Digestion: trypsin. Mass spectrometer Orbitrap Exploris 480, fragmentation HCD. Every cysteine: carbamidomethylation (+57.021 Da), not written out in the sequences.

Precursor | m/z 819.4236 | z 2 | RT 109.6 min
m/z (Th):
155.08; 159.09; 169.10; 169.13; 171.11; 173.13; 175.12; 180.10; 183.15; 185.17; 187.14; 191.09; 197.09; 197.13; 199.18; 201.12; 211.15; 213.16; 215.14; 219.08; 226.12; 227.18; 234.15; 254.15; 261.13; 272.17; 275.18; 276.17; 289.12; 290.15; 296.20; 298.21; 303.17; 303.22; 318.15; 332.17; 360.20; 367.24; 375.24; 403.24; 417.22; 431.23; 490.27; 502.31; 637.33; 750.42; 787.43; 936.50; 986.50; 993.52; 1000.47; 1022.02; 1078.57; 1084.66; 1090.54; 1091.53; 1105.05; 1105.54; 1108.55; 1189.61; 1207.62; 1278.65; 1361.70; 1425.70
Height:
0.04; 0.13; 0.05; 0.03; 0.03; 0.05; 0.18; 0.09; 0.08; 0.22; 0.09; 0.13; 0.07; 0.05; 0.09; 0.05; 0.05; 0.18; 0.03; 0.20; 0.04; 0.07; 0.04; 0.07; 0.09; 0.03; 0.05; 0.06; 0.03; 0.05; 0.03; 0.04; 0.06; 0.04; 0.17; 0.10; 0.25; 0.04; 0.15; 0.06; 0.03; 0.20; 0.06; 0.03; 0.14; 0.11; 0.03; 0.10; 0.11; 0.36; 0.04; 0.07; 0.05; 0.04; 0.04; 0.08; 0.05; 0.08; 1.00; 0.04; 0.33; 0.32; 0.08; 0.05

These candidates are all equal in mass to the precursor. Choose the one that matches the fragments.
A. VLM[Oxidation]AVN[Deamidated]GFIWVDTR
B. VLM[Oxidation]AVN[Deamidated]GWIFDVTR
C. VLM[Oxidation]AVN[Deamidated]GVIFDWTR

Chosen: B (VLM[Oxidation]AVN[Deamidated]GWIFDVTR). The number of matched b and y ions is 12 for A, 15 for B and 11 for C.

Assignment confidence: 99%
Peak annotations:
175.12  y1+
276.17  y2+
375.24  y3+
490.27  y4+
637.33  y5+
750.42  y6+
936.50  y7+
993.52  y8+
1108.55  y9+
1207.62  y10+
1278.65  y11+
1425.70  y12+
213.16  b2+
360.20  b3+
431.23  b4+
1090.54  y9-H2O+
1091.53  y9-NH3+
1189.61  y10-H2O+
1361.70  y12-CH4SO+
296.20  b3-CH4SO+
367.24  b4-CH4SO+
185.17  a2+
403.24  a4+
787.43  p-CH4SO++
171.11  int AV
173.13  int VT-CO
191.09  int M[Oxidation]A-CO
201.12  int VT
219.08  int M[Oxidation]A
261.13  int LM[Oxidation]
318.15  int M[Oxidation]AV
332.17  int LM[Oxidation]A
159.09  W immonium